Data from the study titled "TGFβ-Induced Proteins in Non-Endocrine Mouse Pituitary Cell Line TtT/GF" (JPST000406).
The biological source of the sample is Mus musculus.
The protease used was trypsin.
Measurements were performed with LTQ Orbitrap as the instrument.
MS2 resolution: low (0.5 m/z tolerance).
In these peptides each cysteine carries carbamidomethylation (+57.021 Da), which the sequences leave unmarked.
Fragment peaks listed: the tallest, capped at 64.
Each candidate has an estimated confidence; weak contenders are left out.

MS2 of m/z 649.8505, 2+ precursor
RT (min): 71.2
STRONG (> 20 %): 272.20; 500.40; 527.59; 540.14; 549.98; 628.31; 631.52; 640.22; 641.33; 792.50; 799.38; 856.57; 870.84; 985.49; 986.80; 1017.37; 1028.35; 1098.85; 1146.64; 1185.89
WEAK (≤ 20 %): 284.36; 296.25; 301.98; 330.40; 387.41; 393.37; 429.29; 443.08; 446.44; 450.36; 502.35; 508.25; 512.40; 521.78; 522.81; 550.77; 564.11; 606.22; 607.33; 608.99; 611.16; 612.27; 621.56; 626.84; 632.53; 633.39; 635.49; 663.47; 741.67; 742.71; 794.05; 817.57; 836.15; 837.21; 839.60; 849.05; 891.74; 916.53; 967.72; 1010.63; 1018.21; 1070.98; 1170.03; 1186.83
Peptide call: ISLEDIQAFEK(+6)
How sure: 99%
Molecular formula: C52[13C]6H93N13O20 | Error: +0.3 ppm | Source protein: DnaJ homolog subfamily C member 9 (Dnajc9, Q91WN1) | Location: 108-118 | Organism: Mus musculus | Observed mass: 1297.686 Da | Stretches of unproven order: I1-S2, F9-E10
Identified fragments: {"y5": 628.31, "y9": 1098.85, "y7": 856.57, "y9^2": 549.98, "prec-H2O^2": 641.33, "y4": 500.40, "y8": 985.49, "b7": 799.38, "b10": 1146.64, "y6": 741.67, "y3": 429.29, "b3-H2O": 296.25}